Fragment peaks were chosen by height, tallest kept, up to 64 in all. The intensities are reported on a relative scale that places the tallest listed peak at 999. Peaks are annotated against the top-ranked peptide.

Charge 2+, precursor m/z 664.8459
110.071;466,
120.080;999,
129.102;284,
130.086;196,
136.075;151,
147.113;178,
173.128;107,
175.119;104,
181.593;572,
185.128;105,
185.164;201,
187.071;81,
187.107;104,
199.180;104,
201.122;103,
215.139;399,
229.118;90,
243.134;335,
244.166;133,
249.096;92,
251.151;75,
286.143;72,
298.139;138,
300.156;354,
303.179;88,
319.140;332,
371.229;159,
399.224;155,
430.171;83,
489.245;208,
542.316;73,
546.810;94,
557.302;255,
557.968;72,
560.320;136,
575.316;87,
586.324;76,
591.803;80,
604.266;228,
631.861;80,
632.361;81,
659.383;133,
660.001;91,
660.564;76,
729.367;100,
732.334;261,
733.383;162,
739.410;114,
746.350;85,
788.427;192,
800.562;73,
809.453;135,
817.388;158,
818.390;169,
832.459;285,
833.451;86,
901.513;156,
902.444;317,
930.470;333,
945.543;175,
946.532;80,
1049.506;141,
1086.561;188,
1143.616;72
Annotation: 110.071 = imm H | 215.139 = a2 | 300.156 = b3 | 243.134 = b2 | 930.470 = y8 | 319.140 = y2 | 1086.561 = y10 | 371.229 = a4 | 817.388 = y7 | 399.224 = b4 | 136.075 = imm Y | 746.350 = y6 | 430.171 = y3-NH3 | 286.143 = internal EGV
Best candidate: LEGVLAEVAQHY
How sure: 0.99
Close rivals: nothing close
Chemical formula: C60H93N15O19
Monoisotopic mass: 1327.6772 Da
Mass error: +0.0 ppm
Intensity explained: 29%
Cleavages seen: 6 of 11
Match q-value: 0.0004
Protein: Ras GTPase-activating-like protein IQGAP1 (IQGAP1, P46940)
Protein positions: 568-579
Measured neutral mass: 1327.677 Da
Peptide ends: one end was not made by the enzyme

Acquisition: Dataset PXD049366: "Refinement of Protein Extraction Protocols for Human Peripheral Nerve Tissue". The sample was taken from Homo sapiens. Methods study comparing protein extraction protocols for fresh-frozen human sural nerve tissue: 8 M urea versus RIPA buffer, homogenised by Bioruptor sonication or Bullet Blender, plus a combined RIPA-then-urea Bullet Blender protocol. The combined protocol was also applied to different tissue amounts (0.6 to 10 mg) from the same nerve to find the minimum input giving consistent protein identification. Proteolysis was carried out with trypsin. Mass spectrometer: Orbitrap Eclipse. Fragmentation method: HCD.